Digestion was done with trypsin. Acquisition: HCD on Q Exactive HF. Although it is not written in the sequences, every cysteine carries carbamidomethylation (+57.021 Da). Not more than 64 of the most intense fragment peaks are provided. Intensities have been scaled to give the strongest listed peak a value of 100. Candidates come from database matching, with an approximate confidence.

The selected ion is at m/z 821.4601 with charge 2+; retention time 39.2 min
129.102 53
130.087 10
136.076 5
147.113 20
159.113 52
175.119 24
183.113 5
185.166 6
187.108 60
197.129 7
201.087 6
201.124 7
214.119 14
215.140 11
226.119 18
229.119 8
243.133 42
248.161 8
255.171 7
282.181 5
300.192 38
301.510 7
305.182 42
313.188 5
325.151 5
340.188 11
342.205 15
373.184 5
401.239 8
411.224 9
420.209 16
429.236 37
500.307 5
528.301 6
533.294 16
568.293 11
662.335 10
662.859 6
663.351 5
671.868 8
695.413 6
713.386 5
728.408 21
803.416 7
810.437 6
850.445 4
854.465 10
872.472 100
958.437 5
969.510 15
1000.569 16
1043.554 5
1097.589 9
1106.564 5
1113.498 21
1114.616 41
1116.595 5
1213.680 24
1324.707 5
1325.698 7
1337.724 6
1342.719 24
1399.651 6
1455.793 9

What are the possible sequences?
SVIEVNKPLEIDGTK
Confidence in the match: almost certain
Close rivals: none

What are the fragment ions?
129.102 [y1-18], 130.087 [y1-17], 147.113 [y1], 159.113 [a2], 187.108 [b2], 201.124 [int(EV-28)], 214.119 [int(VN)], 215.140 [int(IE-28)], 229.119 [int(EV)], 243.133 [int(IE)], 248.161 [y2], 282.181 [b3-18], 300.192 [b3], 305.182 [y3], 340.188 [int(PLE)], 342.205 [int(VIE)], 401.239 [a4], 411.224 [b4-18], 420.209 [y4], 429.236 [b4], 500.307 [a5], 528.301 [b5], 533.294 [y5], 662.335 [y6], 662.859 [y12-18(2+)], 663.351 [y12-17(2+)], 671.868 [y12(2+)], 728.408 [y13(2+)], 854.465 [y8-18], 872.472 [y8], 1000.569 [y9], 1097.589 [y10-17], 1114.616 [y10], 1213.680 [y11], 1324.707 [y12-18], 1325.698 [y12-17], 1337.724 [b12], 1342.719 [y12], 1455.793 [y13]